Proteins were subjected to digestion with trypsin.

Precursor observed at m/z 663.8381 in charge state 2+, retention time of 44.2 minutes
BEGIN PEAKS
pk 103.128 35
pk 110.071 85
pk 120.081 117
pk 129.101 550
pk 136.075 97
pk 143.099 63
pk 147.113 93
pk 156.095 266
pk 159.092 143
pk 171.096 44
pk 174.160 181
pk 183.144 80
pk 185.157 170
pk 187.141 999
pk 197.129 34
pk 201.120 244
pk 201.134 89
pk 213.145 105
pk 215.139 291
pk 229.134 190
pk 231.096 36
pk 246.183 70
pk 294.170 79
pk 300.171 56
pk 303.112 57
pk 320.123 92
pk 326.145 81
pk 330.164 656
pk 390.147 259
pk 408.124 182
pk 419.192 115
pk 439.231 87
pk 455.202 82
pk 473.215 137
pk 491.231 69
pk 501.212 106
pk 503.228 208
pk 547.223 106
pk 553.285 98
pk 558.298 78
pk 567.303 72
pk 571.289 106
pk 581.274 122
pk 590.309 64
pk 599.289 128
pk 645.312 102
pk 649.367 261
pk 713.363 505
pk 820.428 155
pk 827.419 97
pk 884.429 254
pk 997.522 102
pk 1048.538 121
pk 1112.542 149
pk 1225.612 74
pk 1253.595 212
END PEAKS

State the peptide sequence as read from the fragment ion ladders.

The precursor appears at m/z 663.8381 with charge 2+; its neutral mass is 1325.662 Da.

Take water plus a proton (19.018) as the start and read the y series from the C-terminus:
y2 303.112: +284.094 = maybe H + M(+15.99); order not shown
y3 390.147: +87.035 = S
y4 503.228: +113.081 = L/I
y6 713.363: +210.135 = maybe L/I + P; order not shown
y7 827.419: +114.056 = N
y8 884.429: +57.010 = G
y9 997.522: +113.093 = L/I
y10 1112.542: +115.020 = D
y11 1225.612: +113.070 = L/I
From the last y ion up to MH+: 101.06 = T

b ladder (N-terminus first), start = proton (1.007):
b2 215.139: +214.132 = maybe L/I + T; order not shown
b3 330.164: +115.025 = D

Putting the steps together: TLDLGN[210.135 Da]LS[284.094 Da]. This is not a full sequence. Each L may be isoleucine.

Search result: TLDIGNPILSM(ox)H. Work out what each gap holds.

210.135: PI, 210.137 by calculation
284.094: M(ox)H, 284.094 by calculation
The whole peptide comes to 1325.665 Da, against 1325.662 measured.

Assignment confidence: 98%
Identified fragments: 110.071 is Imm-H; 187.141 is a2; 197.129 is b2-18; 215.139 is b2; 303.112 is y2; 326.145 is y3-64; 330.164 is b3; 390.147 is y3; 439.231 is y4-64; 503.228 is y4; 558.298 is internal PILSM(ox); 649.367 is y6-64; 713.363 is y6; 820.428 is y8-64; 827.419 is y7; 884.429 is y8; 997.522 is y9; 1048.538 is y10-64; 1112.542 is y10; 1225.612 is y11